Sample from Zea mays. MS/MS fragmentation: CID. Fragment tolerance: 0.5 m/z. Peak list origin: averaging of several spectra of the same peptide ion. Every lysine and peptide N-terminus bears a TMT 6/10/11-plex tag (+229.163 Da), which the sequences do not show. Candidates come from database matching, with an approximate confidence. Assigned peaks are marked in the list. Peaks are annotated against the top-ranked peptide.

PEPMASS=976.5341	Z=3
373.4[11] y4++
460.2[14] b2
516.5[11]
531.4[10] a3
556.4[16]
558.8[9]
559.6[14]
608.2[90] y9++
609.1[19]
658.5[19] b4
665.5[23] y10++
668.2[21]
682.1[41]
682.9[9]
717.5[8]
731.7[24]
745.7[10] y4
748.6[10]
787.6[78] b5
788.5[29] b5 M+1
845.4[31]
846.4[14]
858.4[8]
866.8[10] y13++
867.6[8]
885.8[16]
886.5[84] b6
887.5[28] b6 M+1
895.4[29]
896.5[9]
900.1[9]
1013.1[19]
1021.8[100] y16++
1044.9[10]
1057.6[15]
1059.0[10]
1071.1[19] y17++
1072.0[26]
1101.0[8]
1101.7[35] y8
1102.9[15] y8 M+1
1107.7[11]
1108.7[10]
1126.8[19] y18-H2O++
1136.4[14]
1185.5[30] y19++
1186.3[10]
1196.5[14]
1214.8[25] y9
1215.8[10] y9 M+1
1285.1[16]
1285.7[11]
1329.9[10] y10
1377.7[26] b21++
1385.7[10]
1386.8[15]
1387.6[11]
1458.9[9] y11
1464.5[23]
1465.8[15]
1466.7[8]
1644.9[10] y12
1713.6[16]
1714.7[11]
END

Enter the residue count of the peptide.
A total of 22 residues.

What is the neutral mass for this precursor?
Subtract 1.00728 from the m/z and multiply the result by 3: 2926.580 Da.

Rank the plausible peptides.
1. ETVVEVPNVSWEDIGGLENVKR, 0.99